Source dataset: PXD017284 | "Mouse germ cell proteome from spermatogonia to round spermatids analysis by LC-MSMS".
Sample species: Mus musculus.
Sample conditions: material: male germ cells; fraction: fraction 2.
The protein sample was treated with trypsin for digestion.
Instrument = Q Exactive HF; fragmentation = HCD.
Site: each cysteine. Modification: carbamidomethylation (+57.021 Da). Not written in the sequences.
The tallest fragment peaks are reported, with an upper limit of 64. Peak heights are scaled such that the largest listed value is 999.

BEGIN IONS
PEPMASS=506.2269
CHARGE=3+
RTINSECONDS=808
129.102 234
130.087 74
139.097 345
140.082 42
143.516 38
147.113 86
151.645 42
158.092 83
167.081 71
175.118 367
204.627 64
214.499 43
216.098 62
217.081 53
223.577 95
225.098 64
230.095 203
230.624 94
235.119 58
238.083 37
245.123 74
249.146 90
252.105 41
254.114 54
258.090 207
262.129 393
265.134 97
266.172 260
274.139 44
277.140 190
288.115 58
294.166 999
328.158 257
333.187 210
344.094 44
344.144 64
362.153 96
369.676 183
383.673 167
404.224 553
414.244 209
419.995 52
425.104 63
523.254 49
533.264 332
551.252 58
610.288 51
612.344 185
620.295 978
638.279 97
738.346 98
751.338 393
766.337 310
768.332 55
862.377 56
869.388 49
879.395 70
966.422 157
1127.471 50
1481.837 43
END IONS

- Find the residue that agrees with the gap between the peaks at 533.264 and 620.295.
  The gap comes to 87.031. The residue that fits is serine (S), residue mass 87.032.

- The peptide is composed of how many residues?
  Residues: 13.

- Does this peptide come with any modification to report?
  No, nothing to report.

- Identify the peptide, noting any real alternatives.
  RHPCSQMSEAASR (very high, 99%)

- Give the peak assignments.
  {"158.092": "y1-NH3", "175.118": "y1", "216.098": "SQ internal", "217.081": "SE internal", "230.095": "PC-CO internal", "235.119": "HP internal", "245.123": "y2-NH3", "258.090": "PC internal", "266.172": "a2", "277.140": "b2-NH3", "288.115": "SEA internal", "294.166": "b2", "333.187": "y3", "383.673": "b6²⁺", "404.224": "y4", "523.254": "a4", "533.264": "y5", "551.252": "b4", "610.288": "a5", "620.295": "y6", "638.279": "b5", "738.346": "a6", "751.338": "y7", "766.337": "b6", "862.377": "y8-NH3", "879.395": "y8", "966.422": "y9"}

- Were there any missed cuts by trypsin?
  Yes, 1; the enzyme did not cut after R1.